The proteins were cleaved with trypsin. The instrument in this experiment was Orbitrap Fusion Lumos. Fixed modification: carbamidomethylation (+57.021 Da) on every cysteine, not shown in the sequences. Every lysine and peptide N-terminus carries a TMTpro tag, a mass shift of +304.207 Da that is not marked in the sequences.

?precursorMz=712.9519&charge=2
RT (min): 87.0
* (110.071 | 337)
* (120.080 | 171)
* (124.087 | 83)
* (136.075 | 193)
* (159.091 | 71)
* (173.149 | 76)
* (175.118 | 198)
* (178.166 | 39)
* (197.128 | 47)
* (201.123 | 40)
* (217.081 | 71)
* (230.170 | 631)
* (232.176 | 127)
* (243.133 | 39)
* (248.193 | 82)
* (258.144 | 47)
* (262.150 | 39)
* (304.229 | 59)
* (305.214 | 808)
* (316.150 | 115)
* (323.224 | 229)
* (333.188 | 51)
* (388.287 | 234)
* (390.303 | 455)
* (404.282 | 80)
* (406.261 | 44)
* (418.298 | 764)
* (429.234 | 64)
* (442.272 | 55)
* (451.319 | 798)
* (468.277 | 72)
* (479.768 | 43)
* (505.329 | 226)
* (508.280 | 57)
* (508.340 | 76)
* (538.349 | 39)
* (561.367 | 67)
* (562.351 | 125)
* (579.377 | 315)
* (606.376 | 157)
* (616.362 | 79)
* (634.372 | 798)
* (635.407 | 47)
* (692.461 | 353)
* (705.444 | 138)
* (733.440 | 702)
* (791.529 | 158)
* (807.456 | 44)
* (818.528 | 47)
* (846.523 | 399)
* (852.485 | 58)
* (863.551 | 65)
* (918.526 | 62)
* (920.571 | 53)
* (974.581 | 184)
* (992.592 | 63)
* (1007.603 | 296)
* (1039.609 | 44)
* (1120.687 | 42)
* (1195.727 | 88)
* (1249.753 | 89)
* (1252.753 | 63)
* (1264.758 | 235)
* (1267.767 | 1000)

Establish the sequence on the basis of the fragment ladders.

The neutral mass calculated from the precursor m/z 712.9519 and charge 2+ is 1423.889 Da.

y fragments, read from the C-terminus, starting with one water and one proton (19.018):
y1 451.319: +432.301 = K(+304.21)
y2 579.377: +128.058 = Q
y3 692.461: +113.084 = L/I
y4 791.529: +99.068 = V
y5 920.571: +129.042 = E
y6 1007.603: +87.032 = S
Gap from the last y ion to MH+: 417.29 = L/I with the terminal +304.21

b ladder, starting at 1.007 for a proton, read from the N-terminus:
b1 418.298: +417.291 = L/I with the terminal +304.21
b2 505.329: +87.031 = S
b3 634.372: +129.043 = E
b4 733.440: +99.068 = V
b5 846.523: +113.083 = L/I
b6 974.581: +128.058 = Q
Delta (MH+ - H2O - last b): 432.30 = K(+304.21)

Assigned peptide ISEVLQK, theoretical mass 1423.890 Da. The steps do not tell L from I, so the letters chosen there are not shown by the ladders.

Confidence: 0.99
What each peak is: y1 at 451.319, y2 at 579.377, y3 at 692.461, y4 at 791.529, y5 at 920.571, y6 at 1007.603, b1 at 418.298, b2 at 505.329, b3 at 634.372, b4 at 733.440, b5 at 846.523, b6 at 974.581, y2-H2O at 561.367, y2-NH3 at 562.351, b3-H2O at 616.362, a1 at 390.303, a3 at 606.376, a4 at 705.444, a5 at 818.528, internal SE at 217.081, internal SEV at 316.150, internal SEVL at 429.234, cleaved tag at 305.214